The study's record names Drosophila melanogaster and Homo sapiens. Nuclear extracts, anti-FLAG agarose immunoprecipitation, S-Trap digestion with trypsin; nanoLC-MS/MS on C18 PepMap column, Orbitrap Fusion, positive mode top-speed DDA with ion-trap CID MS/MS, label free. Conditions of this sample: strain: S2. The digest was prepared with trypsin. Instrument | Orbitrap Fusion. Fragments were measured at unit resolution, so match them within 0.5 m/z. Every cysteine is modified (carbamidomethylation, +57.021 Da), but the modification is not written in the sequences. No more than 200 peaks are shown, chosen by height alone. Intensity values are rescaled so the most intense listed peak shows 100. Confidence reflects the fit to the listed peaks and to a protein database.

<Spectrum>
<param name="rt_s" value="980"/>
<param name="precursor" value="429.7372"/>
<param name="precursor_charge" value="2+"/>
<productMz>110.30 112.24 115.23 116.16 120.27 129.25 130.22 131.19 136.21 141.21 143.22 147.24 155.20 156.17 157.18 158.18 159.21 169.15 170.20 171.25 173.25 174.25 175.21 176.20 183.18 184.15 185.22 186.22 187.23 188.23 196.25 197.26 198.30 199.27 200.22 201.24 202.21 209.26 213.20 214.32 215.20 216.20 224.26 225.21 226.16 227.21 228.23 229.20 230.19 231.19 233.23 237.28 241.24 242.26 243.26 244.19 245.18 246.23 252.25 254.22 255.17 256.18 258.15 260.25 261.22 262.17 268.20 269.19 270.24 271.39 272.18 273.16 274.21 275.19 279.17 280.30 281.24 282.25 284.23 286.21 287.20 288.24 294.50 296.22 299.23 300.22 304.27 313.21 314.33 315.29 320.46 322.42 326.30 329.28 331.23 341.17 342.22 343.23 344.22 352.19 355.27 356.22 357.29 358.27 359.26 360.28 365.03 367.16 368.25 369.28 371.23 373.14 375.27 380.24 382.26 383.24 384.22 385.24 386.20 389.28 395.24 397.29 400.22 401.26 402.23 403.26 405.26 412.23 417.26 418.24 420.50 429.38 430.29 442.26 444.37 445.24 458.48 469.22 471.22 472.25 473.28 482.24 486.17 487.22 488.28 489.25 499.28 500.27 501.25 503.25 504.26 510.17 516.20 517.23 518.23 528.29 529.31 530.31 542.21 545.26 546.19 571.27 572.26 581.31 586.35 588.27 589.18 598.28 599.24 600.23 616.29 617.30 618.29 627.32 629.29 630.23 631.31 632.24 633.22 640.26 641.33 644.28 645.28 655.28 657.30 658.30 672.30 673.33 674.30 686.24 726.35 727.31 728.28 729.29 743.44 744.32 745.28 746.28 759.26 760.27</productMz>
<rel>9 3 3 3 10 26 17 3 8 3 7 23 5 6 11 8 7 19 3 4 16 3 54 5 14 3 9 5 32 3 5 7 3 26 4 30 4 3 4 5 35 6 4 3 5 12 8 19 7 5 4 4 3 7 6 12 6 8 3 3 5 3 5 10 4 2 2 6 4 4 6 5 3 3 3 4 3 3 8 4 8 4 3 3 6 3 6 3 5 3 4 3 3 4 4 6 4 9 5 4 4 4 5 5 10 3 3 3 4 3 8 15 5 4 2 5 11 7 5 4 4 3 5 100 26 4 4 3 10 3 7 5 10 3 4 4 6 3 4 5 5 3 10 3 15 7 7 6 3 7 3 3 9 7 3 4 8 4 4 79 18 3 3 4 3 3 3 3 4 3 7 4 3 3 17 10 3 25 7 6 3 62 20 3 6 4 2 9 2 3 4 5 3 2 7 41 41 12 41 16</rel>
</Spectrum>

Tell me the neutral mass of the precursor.
857.460 Da, from (m/z − 1.00728) × 2.

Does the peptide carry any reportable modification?
The answer is no.

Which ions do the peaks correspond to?
175.21 [y1] | 417.26 [y3] | 488.28 [y4] | 545.26 [y5] | 644.28 [y6] | 759.26 [y7] | 215.20 [b2] | 371.23 [b4] | 157.18 [y1-H2O] | 287.20 [y2-NH3] | 187.23 [a2] | 418.24 [y3 isotope] | 546.19 [y5 isotope] | 645.28 [y6 isotope] | 760.27 [y7 isotope]

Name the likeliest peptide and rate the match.
VDVGALER (confidence 99%)

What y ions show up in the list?
y1, y3, y4, y5, y6 and y7.

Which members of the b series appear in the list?
b2 and b4.